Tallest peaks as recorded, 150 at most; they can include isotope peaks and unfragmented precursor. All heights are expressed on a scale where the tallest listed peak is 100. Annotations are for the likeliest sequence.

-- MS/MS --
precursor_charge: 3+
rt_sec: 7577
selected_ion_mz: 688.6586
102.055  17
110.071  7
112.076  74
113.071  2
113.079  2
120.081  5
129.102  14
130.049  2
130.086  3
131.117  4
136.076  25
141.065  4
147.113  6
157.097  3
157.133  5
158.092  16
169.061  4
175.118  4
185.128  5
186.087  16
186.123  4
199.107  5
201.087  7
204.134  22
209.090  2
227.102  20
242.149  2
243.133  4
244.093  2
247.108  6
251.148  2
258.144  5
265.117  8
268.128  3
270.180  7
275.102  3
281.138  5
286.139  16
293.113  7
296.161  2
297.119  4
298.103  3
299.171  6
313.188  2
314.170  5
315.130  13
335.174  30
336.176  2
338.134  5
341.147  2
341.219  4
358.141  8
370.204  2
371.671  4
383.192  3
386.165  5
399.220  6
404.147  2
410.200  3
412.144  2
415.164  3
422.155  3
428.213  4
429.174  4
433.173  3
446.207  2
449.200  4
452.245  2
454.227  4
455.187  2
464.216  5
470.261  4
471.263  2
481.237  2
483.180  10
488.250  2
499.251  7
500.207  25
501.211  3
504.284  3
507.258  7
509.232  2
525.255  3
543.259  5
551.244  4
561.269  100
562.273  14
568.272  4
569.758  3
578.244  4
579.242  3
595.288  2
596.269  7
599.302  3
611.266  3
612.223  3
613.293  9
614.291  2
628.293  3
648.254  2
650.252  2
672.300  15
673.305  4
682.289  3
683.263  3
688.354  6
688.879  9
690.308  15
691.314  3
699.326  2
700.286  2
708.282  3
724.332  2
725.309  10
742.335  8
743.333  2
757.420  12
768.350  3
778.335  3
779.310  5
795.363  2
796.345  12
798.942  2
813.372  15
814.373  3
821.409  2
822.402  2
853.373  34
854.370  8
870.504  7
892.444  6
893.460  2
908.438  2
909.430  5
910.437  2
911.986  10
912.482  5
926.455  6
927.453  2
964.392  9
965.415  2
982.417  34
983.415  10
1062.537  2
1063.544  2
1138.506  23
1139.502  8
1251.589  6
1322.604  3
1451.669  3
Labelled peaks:
m/z 102.055: immonium E
m/z 129.102: y1-H2O
m/z 130.086: y1-NH3
m/z 136.076: immonium Y
m/z 147.113: y1
m/z 157.133: int AI-CO
m/z 158.092: a2
m/z 169.061: b2-NH3
m/z 185.128: int AI
m/z 186.087: b2
m/z 186.123: y2-H2O
m/z 199.107: int EP-CO
m/z 201.087: int AE
m/z 204.134: y2
m/z 209.090: int EP-H2O
m/z 227.102: int EP
m/z 243.133: int IE
m/z 244.093: int EN
m/z 258.144: int K(fo)E-CO
m/z 265.117: int EY-CO
m/z 268.128: int K(fo)E-H2O
m/z 270.180: int LK(fo)
m/z 275.102: int EY-H2O
m/z 281.138: y5 2+
m/z 286.139: int K(fo)E
m/z 293.113: int EY
m/z 296.161: int AIE-H2O
m/z 297.119: b3-H2O
m/z 298.103: b3-NH3
m/z 299.171: int NAI
m/z 314.170: int AIE
m/z 315.130: b3
m/z 335.174: y3
m/z 336.176: y3 iso1
m/z 341.219: int ALK(fo)
m/z 358.141: int PEM
m/z 386.165: int AENA
m/z 399.220: int LK(fo)E
m/z 404.147: int EYE-H2O
m/z 412.144: b4-NH3
m/z 415.164: int PEMG
m/z 422.155: int EYE
m/z 428.213: int ENAI
m/z 429.174: b4
m/z 446.207: y4-H2O
m/z 449.200: int K(fo)EY
m/z 464.216: y4
m/z 470.261: int EALK(fo)
m/z 471.263: int EALK(fo) iso1
m/z 483.180: b5-NH3
m/z 500.207: b5
m/z 501.211: b5 iso1
m/z 543.259: y5-H2O
m/z 561.269: y5
m/z 562.273: y5 iso1
m/z 569.758: y9 2+
m/z 578.244: int K(fo)EYE
m/z 595.288: b6-H2O
m/z 596.269: b6-NH3
m/z 613.293: b6
m/z 614.291: b6 iso1
m/z 672.300: y6-H2O
m/z 673.305: y6-H2O iso1
m/z 690.308: y6
m/z 691.314: y6 iso1
m/z 725.309: b7-NH3
m/z 742.335: b7
m/z 743.333: b7 iso1
m/z 795.363: b8-H2O
m/z 796.345: b8-NH3
m/z 813.372: b8
m/z 814.373: b8 iso1
m/z 853.373: y7
m/z 854.370: y7 iso1
m/z 908.438: b9-H2O
m/z 909.430: b9-NH3
m/z 910.437: b9-NH3 iso1
m/z 926.455: b9
m/z 927.453: b9 iso1
m/z 982.417: y8
m/z 983.415: y8 iso1
m/z 1138.506: y9
m/z 1139.502: y9 iso1
m/z 1251.589: y10
m/z 1451.669: y12
Peptide call: NAENAIEALK(fo)EYEPEMGK
Posterior probability: 90%
Runners-up: -
Chemical formula: C88H138N22O33S
Calculated monoisotopic mass: 2062.9517 Da
Matched intensity: 71%
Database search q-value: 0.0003
Neutral mass: 2062.954 Da
Order not shown by the fragments: N1-A2

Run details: The analysed material came from Mus musculus. Experimental condition: genotype: wild type; material: skeletal muscle; extract: integral membrane fraction (carbonate-extracted); time: adult. The digestion used trypsin.